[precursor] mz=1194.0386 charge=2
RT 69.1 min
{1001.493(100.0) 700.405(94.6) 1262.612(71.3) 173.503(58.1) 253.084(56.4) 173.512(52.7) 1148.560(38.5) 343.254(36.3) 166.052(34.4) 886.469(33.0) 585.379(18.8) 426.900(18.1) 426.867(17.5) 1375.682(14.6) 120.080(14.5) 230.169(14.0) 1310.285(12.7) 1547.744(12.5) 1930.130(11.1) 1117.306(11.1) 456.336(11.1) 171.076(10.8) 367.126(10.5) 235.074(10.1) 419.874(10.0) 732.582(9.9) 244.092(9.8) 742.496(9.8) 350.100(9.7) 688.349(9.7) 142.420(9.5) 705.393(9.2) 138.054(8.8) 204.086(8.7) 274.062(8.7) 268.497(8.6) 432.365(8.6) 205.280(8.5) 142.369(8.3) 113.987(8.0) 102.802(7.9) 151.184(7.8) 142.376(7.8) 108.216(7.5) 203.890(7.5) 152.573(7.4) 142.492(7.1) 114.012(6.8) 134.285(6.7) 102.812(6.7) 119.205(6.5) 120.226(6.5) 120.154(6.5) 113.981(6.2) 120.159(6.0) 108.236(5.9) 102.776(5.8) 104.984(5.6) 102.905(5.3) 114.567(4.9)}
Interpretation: [+229.1629]-LLEDGEDFNLGDALDSSNSM[+15.9949] [almost certain]
Monoisotopic mass: 2386.0685 Da | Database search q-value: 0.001 | Protein match: Keratin, type I cytoskeletal 18 (KRT18, P05783) | Residues: 383-402 | Peptide ends: one end was not made by the enzyme | Order not fixed by the main ion series: G5-E6, G11-D12, A13-S17
Interpreted peaks:
120.080: Imm-F
166.052: y1
230.169: tag ion
235.074: y2-H2O
244.092: int GDA
253.084: y2
343.254: b1
350.100: y3-NH3
367.126: y3
456.336: b2
585.379: b3
700.405: b4
886.469: b6
1001.493: b7
1148.560: b8
1262.612: b9
1375.682: b10
1547.744: b12

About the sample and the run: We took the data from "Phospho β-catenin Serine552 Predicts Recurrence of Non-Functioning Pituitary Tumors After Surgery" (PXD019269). The origin of the sample is Homo sapiens. Conditions of this sample: material: pituitary tumour tissue; clinical group: non-functioning pituitary tumour; extract: TiO2 phosphopeptide enrichment; tmt channels: non-invasive/non-recurrent (126), invasive (127, 129), recurrent (130); fraction: bRPLC fraction 12. The digesting enzyme was trypsin. These are HCD spectra acquired on LTQ Orbitrap.